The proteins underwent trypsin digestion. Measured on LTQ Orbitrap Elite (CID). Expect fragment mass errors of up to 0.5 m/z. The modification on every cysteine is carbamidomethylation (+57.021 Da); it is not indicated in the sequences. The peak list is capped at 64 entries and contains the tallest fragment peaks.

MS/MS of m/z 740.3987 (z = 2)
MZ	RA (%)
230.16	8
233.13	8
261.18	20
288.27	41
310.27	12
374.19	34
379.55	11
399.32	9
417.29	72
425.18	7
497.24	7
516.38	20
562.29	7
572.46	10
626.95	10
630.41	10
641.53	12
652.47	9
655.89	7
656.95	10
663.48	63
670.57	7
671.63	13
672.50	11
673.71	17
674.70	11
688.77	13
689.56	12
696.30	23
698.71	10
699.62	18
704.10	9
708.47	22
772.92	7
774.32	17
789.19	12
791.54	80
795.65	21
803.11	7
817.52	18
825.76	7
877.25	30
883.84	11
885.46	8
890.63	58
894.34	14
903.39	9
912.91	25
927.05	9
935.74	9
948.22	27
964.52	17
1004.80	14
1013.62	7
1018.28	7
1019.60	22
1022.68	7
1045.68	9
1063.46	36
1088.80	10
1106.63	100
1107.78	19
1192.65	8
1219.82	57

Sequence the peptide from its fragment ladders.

Precursor neutral mass is 1478.783 Da (m/z 740.3987, charge state 2+).

The y ladder begins at 19.018 (water plus a proton) and is read from the C-terminus:
y2 288.27: +269.25 = a mass that would fit L/I + R
y3 417.29: +129.02 = E
y4 516.38: +99.09 = V
y5 663.48: +147.10 = F
y6 791.54: +128.06 = K/Q
y7 890.63: +99.09 = V
y8 1019.60: +128.97 = E
y9 1106.63: +87.03 = S
y10 1219.82: +113.19 = L/I
Delta (MH+ - last y): 259.97 = a mass that would fit E + M, or F + L/I, or L/I + M(+15.99), or P + Y

b series, reading in from the N-terminus, initial value a proton (1.007):
b2 261.18: +260.17 = a mass that would fit E + M, or F + L/I, or L/I + M(+15.99), or P + Y
b3 374.19: +113.01 = L/I
b(n) 817.52: +443.33 = an unread stretch
b(n) 964.52: +147.00 = F
b(n) 1063.46: +98.94 = V
b(n) 1192.65: +129.19 = E
From the last b ion to the whole peptide (MH+ - H2O): 269.13 = a mass that would fit L/I + R

These steps get as far as [260.17]LSEV(K/Q)FVE[269.25], leaving the gaps open. L stands for leucine or isoleucine, which have the same mass.

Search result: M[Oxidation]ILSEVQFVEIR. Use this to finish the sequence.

The gap of 260.17 is M[Oxidation]I, calculated 260.119.
The gap of 269.25 is IR, calculated 269.185.
Calculated mass 1478.780 Da; observed 1478.783 Da.

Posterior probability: 99%
Peak identities:
  233.13 a2
  261.18 b2
  288.27 y2
  374.19 b3
  399.32 y3-H2O
  417.29 y3
  516.38 y4
  562.29 a5
  663.48 y5
  791.54 y6
  817.52 b7
  890.63 y7
  964.52 b8
  1019.60 y8
  1045.68 b9-H2O
  1063.46 b9
  1106.63 y9
  1107.78 y9 isotope
  1192.65 b10
  1219.82 y10